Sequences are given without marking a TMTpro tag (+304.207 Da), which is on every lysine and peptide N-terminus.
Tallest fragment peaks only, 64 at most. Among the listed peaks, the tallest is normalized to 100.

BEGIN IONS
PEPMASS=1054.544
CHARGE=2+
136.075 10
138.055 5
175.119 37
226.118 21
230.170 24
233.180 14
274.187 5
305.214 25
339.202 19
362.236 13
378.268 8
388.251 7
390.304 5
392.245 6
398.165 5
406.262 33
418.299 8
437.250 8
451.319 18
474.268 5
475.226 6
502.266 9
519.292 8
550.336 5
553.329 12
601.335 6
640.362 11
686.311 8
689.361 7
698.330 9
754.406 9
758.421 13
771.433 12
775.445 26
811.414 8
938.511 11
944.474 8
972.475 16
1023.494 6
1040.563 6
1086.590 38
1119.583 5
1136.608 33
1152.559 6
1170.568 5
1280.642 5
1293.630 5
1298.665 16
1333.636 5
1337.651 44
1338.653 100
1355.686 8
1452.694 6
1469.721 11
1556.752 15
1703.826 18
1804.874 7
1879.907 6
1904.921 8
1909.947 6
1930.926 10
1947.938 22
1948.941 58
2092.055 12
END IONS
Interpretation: TFSNW(+31.99)PTYPQLYVR
Confidence: 90%
Mods: dioxidation on W5 | Theoretical neutral mass: 2107.0699 Da | Cleavages seen: 11 of 13 | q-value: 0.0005 | Source protein: Glutaredoxin-3 (Glrx3, Q9CQM9) | Taxon: Mus musculus
Assignments:
ion	m/z
imm(Y)	136.075
y1	175.119
y2	274.187
tag ion	305.214
internal PQL	339.202
a1	378.268
b1	406.262
y3	437.250
internal YPQL	502.266
y4	550.336
b2	553.329
internal PQLYV	601.335
b3	640.362
b4	754.406
y6-NH3	758.421
y6	775.445
y7	938.511
a5	944.474
b5	972.475
y9-NH3	1119.583
y9	1136.608
b7-H2O	1152.559
b7	1170.568
b8	1333.636
y10-NH3	1337.651

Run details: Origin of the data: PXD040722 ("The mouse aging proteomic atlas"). Organism of origin: Mus musculus. The enzyme used for digestion was trypsin. Which instrument? Orbitrap Fusion Lumos.